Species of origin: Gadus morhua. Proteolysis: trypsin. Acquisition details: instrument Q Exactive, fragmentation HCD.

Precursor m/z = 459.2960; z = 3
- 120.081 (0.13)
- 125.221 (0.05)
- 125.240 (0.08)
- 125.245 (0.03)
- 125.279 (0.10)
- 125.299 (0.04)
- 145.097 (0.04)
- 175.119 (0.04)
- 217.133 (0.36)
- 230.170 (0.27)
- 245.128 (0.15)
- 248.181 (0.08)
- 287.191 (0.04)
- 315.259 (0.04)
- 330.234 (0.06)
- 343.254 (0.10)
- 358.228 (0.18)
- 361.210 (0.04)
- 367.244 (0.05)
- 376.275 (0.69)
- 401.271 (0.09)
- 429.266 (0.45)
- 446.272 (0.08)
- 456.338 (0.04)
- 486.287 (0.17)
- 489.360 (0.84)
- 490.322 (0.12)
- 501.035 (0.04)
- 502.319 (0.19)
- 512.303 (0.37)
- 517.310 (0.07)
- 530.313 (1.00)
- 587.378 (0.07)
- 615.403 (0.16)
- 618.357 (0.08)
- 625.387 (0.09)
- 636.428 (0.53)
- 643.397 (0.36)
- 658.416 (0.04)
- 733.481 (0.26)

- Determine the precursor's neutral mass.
  It comes to 1374.866 Da, via (m/z − 1.00728) × 3.

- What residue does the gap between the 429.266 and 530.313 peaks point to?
  Delta = 101.047; match: threonine (T) (residue mass 101.048).

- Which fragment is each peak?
  120.081 = imm(F) | 217.133 = int PF-CO | 230.170 = whole tag | 245.128 = int PF | 287.191 = b1 | 330.234 = a2 | 358.228 = b2 | 367.244 = y4^2 | 376.275 = y1 | 401.271 = a3 | 429.266 = b3 | 489.360 = y2 | 502.319 = a4 | 512.303 = b4-H2O | 530.313 = b4 | 615.403 = a5 | 625.387 = b5-H2O | 636.428 = y3 | 643.397 = b5 | 733.481 = y4

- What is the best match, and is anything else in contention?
  - (tmt)-GAATLPFLK(tmt) - 99%
Probable co-eluting peptide: (tmt)-LFPGITAATVR, 3+, precursor 458.95. Ions: 175.119 = y1 | 446.272 = y4 | 490.322 = b2 | 517.310 = y5 | 587.378 = b3 | 618.357 = y6